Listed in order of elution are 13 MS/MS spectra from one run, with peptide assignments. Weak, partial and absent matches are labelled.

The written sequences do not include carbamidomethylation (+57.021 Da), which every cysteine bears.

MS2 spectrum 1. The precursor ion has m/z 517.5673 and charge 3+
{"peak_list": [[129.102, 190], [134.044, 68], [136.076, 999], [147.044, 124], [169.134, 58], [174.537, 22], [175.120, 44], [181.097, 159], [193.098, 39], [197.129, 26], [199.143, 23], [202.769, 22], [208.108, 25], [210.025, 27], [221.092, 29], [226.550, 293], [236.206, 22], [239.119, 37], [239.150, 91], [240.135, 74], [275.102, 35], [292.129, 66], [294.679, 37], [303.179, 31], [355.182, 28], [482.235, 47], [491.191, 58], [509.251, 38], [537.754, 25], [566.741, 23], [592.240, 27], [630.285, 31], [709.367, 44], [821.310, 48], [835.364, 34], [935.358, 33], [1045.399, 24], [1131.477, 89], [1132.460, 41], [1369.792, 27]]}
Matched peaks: none
Candidates, best first: no reliable match

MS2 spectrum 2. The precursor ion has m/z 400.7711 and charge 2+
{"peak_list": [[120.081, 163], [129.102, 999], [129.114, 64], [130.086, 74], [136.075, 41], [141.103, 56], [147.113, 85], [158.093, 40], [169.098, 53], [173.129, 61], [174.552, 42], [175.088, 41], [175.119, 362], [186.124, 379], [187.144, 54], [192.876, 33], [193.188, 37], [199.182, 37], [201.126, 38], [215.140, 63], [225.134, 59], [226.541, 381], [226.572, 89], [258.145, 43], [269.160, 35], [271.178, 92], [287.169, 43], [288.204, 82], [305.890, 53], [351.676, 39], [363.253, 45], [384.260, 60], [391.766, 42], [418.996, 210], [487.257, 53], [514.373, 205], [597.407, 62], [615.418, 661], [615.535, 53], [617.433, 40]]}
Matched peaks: 175.12 [y1] | 288.20 [y2] | 514.37 [y4] | 615.42 [y5] | 186.12 [b2] | 287.17 [b3] | 158.09 [y1-NH3] | 271.18 [y2-NH3] | 384.26 [y3-NH3] | 597.41 [y5-H2O] | 363.25 [y6-H2O^2] | 169.10 [b2-NH3] | 269.16 [b3-H2O] | 391.77 [parent-H2O^2] | 187.14 [int(TL-CO)] | 215.14 [int(TL)] | 129.11 [immonium R]
Candidates, best first:
1. GKTLIIR (prob. 0.50)
2. anything else (prob. 0.50)

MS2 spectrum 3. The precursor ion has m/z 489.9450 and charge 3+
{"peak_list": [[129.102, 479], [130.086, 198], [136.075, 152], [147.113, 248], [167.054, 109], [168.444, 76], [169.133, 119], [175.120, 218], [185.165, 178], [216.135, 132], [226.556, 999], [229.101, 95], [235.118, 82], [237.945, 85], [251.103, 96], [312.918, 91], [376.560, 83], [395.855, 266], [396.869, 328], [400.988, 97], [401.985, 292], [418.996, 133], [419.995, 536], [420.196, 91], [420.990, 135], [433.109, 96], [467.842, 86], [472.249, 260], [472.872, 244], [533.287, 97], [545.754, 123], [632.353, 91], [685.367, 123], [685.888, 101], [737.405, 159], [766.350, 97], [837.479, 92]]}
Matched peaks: none
Candidates, best first: unassigned

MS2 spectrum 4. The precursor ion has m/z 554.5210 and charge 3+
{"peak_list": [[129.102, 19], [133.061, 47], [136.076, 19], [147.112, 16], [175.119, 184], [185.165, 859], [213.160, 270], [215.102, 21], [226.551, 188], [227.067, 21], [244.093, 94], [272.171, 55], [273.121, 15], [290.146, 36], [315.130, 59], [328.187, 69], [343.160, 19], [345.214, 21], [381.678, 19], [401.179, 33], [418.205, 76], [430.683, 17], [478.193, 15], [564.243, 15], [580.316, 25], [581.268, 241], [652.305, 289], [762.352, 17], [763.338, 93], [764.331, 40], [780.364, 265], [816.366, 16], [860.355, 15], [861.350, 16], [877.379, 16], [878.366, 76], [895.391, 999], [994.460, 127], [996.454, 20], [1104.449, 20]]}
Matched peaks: none
Candidates, best first: none found
Part of the spectrum fits: LVDQAYQDR, charge 2, m/z 554.28; its peaks: 175.12 [y1] | 213.16 [b2] | 290.15 [y2] | 328.19 [b3] | 418.21 [y3] | 581.27 [y4] | 652.31 [y5] | 780.36 [y6] | 895.39 [y7] | 994.46 [y8]

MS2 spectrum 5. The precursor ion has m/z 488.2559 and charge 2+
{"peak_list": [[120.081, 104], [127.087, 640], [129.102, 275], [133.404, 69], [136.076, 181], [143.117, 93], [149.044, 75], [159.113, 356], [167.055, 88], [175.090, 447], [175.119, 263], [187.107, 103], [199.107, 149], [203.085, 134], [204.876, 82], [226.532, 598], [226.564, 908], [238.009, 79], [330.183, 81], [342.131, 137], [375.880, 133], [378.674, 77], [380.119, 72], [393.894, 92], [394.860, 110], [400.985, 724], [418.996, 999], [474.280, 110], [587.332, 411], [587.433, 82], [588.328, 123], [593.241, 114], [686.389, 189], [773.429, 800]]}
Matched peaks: 175.12 [y1] | 587.33 [y5] | 686.39 [y6] | 773.43 [y7] | 203.09 [b2] | 175.09 [a2]
Candidates, best first:
1. AMSVNNLAR (prob. 0.85)
2. anything else (prob. 0.15)
Calculated mass: 974.4967 Da

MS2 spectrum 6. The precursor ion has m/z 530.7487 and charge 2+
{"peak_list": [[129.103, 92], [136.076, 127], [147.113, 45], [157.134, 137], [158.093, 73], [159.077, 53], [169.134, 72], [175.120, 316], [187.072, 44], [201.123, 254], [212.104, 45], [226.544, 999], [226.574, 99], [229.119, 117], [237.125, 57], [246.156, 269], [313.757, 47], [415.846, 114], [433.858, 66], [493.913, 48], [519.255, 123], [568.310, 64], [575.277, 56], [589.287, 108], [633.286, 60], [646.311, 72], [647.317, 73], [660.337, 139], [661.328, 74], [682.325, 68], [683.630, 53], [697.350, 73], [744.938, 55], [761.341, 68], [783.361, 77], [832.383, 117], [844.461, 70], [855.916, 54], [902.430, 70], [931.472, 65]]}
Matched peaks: 175.12 [y1] | 575.28 [y5] | 646.31 [y6] | 761.34 [y7] | 832.38 [y8] | 229.12 [b2] | 158.09 [y1-NH3] | 201.12 [a2]
Candidates, best first:
1. DLADAGVEDR (prob. 0.90)
Calculated mass: 1059.4833 Da

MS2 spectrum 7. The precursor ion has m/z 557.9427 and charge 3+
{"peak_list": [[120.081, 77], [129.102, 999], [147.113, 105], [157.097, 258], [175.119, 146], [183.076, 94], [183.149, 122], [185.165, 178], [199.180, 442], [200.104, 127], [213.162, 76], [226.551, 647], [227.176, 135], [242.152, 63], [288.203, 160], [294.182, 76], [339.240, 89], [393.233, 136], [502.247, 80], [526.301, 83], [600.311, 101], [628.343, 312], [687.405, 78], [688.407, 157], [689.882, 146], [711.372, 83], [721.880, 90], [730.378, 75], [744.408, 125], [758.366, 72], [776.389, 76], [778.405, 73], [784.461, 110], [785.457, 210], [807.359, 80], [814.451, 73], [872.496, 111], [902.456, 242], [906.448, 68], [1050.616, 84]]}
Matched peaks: 147.11 [y1] | 294.18 [y2] | 758.37 [y13^2] | 157.10 [b2] | 129.10 [a2] | 120.08 [immonium F]
Candidates, best first:
1. GVDAIEHTASPYHFK (prob. 0.50)
2. anything else (prob. 0.50)

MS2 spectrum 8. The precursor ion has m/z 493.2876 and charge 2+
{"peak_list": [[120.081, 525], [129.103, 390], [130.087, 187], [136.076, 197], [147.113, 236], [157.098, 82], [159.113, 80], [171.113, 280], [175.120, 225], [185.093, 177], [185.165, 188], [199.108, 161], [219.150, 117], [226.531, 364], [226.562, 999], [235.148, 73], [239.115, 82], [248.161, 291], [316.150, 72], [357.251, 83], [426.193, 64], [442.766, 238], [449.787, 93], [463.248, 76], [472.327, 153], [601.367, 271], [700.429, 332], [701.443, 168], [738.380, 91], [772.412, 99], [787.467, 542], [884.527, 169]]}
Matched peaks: 147.11 [y1] | 357.25 [y3] | 787.47 [y7] | 884.53 [y8] | 442.77 [y8^2] | 199.11 [b2] | 129.10 [y1-H2O] | 130.09 [y1-NH3] | 171.11 [a2]
Candidates, best first:
1. TPQKSSPIK (prob. 0.75)
2. anything else (prob. 0.25)

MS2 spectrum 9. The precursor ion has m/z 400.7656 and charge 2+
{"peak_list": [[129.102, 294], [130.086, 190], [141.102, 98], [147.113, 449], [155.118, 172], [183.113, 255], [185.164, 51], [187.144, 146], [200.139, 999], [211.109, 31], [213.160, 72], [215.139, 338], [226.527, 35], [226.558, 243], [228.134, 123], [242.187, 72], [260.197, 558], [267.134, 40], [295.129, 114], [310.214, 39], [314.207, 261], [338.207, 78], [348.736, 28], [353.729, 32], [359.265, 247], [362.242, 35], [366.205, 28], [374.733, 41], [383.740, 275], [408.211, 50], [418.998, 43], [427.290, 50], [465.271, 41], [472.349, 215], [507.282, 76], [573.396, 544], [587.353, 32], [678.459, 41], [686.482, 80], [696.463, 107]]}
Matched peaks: 147.11 [y1] | 260.20 [y2] | 359.27 [y3] | 472.35 [y4] | 573.40 [y5] | 686.48 [y6] | 228.13 [b2] | 129.10 [y1-H2O] | 130.09 [y1-NH3] | 242.19 [y2-H2O] | 211.11 [b2-NH3] | 200.14 [a2] | 185.16 [int(LV-CO)] | 187.14 [int(LT-CO)] | 213.16 [int(LV)] | 215.14 [int(LT)] | 314.21 [int(TLV)] | 427.29 [int(LTLV)]
Candidates, best first:
1. NLTLVLK (prob. 0.98)
Calculated mass: 799.5167 Da

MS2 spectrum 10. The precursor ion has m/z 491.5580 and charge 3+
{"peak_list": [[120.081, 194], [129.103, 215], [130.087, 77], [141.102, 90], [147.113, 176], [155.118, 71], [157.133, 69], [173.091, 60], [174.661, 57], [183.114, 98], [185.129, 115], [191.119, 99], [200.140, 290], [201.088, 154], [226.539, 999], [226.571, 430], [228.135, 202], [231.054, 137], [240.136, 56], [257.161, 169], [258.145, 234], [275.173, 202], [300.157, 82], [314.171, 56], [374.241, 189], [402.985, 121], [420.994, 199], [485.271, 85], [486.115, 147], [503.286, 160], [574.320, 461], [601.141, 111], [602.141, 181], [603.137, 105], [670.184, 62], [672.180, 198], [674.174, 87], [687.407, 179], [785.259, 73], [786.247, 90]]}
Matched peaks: none
Candidates, best first: none found

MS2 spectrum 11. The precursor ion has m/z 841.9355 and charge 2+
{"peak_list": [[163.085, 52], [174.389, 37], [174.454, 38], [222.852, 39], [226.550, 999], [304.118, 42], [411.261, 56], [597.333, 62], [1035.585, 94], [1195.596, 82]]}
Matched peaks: 597.33 [y5] | 1035.59 [y9] | 1195.60 [y10]
Candidates, best first:
1. CLTLCPELVPPEVR (prob. 0.60)
2. anything else (prob. 0.40)

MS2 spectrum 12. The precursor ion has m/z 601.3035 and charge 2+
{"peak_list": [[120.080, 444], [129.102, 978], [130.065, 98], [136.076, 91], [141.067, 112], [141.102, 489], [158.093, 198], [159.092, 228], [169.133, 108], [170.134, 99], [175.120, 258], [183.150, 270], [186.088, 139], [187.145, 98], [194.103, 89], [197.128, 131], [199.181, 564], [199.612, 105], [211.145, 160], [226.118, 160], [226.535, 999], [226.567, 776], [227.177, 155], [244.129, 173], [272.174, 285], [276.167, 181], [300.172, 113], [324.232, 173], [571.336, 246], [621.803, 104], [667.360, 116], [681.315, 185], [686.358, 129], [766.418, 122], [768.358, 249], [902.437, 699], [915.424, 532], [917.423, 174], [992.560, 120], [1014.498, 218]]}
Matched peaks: 175.12 [y1] | 272.17 [y2] | 571.34 [y4] | 686.36 [y5] | 902.44 [y7] | 300.17 [b2] | 158.09 [y1-NH3] | 159.09 [immonium W]
Candidates, best first:
1. LWSEDWLPR (prob. 0.85)
2. anything else (prob. 0.15)
Calculated mass: 1200.5928 Da

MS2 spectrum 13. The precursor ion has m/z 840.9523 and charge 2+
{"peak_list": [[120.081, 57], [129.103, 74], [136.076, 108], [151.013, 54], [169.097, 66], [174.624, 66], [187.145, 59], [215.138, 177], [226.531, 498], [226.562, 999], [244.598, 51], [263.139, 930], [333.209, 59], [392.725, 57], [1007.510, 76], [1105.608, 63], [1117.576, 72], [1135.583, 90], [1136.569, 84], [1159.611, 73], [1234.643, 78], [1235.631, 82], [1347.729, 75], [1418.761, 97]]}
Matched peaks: none
Candidates, best first: unknown

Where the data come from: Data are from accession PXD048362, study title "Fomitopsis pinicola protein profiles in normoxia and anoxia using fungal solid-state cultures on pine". The sample was prepared from Fomitopsis pinicola. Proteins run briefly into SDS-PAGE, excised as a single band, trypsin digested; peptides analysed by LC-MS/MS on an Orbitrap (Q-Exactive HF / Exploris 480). The digestion used trypsin. Acquired on Orbitrap Exploris 480.